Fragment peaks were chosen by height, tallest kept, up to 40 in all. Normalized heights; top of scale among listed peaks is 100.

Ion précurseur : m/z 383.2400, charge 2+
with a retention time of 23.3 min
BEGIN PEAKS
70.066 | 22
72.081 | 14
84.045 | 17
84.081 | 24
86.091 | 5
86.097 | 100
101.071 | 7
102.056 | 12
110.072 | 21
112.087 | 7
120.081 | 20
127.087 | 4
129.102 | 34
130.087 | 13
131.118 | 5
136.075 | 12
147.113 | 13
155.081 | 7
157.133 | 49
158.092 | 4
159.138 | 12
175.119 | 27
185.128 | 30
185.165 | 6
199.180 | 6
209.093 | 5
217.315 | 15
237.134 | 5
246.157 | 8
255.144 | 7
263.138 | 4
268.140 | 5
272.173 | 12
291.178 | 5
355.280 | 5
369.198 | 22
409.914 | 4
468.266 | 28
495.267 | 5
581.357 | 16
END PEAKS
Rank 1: ALIVGHR
Confidence in the match: fairly confident
Mods: none; Chemical formula: C34H60N12O8; Precursor mass error: -0.3 ppm; Cleavages seen: 4 of 6; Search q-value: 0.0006; Source protein: Large ribosomal subunit protein uL14m (Mrpl14, Q9D1I6); Organism: Mus musculus; Precursor neutral mass: 764.465 Da; Order taken from the database: A1-L2, G5-H6
Peak labels: y1 at 175.119; y3 at 369.198; y4 at 468.266; y5 at 581.357; y5(2+) at 291.178; b2 at 185.128; y1-17 at 158.092; a2 at 157.133; V immonium at 72.081; L/I immonium at 86.097; H immonium at 110.072; R-17 immonium at 112.087

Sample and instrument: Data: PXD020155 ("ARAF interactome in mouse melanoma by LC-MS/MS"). Sample origin: Mus musculus. Experimental condition: strain: NRAS-mutated mouse melanoma cells; material: cultured melanoma cells; medium: HAM F-12 with 10% fetal bovine serum; extract: anti-ARAF immunoprecipitation, on-bead tryptic digest. Cleaved with trypsin. Acquisition: HCD on Q Exactive HF-X.